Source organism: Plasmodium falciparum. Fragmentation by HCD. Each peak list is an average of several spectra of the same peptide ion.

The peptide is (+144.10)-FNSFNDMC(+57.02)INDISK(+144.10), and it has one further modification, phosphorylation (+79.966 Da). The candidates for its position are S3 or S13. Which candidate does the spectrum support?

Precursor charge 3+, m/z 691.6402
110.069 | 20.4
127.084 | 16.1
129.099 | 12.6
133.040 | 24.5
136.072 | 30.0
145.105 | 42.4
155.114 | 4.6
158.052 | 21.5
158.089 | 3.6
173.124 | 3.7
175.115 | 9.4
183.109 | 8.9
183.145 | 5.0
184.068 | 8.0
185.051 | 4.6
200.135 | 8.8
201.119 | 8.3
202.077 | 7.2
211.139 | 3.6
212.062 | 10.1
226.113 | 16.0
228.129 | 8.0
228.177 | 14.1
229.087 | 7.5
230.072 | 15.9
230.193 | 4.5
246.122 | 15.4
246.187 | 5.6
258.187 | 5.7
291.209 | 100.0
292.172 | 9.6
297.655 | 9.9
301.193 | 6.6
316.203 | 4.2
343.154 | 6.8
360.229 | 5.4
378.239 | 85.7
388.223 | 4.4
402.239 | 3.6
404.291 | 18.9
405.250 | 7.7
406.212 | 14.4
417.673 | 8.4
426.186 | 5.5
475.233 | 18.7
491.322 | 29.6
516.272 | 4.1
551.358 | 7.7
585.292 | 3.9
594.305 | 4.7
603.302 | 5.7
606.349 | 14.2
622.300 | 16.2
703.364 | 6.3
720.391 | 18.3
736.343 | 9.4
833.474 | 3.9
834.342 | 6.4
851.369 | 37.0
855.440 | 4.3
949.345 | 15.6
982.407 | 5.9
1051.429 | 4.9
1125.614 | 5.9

Putting the modification on S3 matches y3 at 491.322, y5 at 720.391 and b6 at 949.345; putting it on S13 does not. The residue carrying it is S3: (+144.10)-FNS(+79.97)FNDMC(+57.02)INDISK(+144.10).

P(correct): 99%
Interpreted peaks: 291.21 y1; 378.24 y2; 145.11 cleaved tag; 851.37 b6-H3PO4; 491.32 y3; 133.04 imm. C(cam); 475.23 b3-H3PO4; 720.39 y5; 622.30 b4-H3PO4; 230.07 ND internal; 949.35 b6; 406.21 b2; 606.35 y4; 292.17 b1; 736.34 b5-H3PO4; 183.11 IS-H2O internal; 200.14 IN-CO internal; 201.12 IS internal; 228.13 IN internal; 202.08 ND-CO internal; 343.15 IND internal; 703.36 y5-NH3; 982.41 b7-H3PO4; 360.23 y2-H2O; 833.47 y6; 173.12 IS-CO internal